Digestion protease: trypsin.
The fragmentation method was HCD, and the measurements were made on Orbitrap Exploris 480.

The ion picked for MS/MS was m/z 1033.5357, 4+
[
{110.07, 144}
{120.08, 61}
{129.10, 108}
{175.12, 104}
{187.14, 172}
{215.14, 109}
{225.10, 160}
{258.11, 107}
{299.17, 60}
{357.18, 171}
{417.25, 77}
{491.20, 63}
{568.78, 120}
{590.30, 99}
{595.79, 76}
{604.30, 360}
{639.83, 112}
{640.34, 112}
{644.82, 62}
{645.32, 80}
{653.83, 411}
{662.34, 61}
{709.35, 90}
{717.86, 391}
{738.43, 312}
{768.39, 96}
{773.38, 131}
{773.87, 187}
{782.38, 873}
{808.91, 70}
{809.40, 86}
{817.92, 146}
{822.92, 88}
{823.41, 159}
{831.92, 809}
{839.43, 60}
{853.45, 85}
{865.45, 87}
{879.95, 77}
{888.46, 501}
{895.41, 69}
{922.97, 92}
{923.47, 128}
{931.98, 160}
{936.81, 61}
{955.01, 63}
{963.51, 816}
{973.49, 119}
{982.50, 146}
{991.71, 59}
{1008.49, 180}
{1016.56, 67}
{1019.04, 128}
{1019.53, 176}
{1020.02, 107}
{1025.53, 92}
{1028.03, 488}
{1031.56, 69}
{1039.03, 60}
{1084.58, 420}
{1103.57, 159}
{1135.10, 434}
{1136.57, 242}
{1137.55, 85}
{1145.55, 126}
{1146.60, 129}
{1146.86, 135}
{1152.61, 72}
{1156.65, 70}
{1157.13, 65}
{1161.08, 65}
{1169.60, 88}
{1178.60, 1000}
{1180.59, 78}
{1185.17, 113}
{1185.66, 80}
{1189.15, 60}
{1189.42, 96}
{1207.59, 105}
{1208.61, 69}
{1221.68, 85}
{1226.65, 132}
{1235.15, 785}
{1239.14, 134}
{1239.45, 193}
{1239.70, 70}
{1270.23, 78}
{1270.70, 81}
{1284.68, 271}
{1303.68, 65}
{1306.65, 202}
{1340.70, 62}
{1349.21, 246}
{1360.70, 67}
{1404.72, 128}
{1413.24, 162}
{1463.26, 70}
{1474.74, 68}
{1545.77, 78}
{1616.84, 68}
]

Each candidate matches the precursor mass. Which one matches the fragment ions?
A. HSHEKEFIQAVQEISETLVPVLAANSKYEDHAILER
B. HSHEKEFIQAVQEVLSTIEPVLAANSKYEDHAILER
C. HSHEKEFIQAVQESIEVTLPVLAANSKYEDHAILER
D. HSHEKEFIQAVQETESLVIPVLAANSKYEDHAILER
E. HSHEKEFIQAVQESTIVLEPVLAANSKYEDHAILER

B
Matched b and y ion counts: 29 for A, 38 for B, 29 for C, 29 for D and 32 for E.

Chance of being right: 99%
Fragment annotation:
ion	m/z
imm H	110.07
imm F	120.08
y1+	175.12
internal TI-CO	187.14
internal TI	215.14
b2+	225.10
internal QE	258.11
internal QAV	299.17
internal VQE	357.18
y3+	417.25
b4+	491.20
b9++	568.78
b10-NH3++	595.79
b10++	604.30
b11-H2O++	644.82
b11-NH3++	645.32
b11++	653.83
b12-NH3++	709.35
b12++	717.86
y6+	738.43
b20+++	768.39
y13++	773.38
b13-NH3++	773.87
b13++	782.38
y14++	808.91
b14-H2O++	822.92
b14-NH3++	823.41
b14++	831.92
y7+	853.45
y15++	865.45
b15-NH3++	879.95
b15++	888.46
b7+	895.41
b16-H2O++	922.97
b16-NH3++	923.47
b16++	931.98
y17++	963.51
b17-H2O++	973.49
y8+	982.50
b8+	1008.49
y18-H2O++	1019.04
y18-H2O++ M+1	1019.53
y18++	1028.03
b18++	1039.03
y19++	1084.58
b19++	1103.57
y20++	1135.10
y9+	1145.55
y21-H2O++	1169.60
y21++	1178.60
b10+	1207.59
y22-NH3++	1226.65
y22++	1235.15
y23++	1284.68
b11+	1306.65
y24-NH3++	1340.70
y24++	1349.21
y11+	1360.70
y25-NH3++	1404.72
y25++	1413.24
y12+	1474.74
y13+	1545.77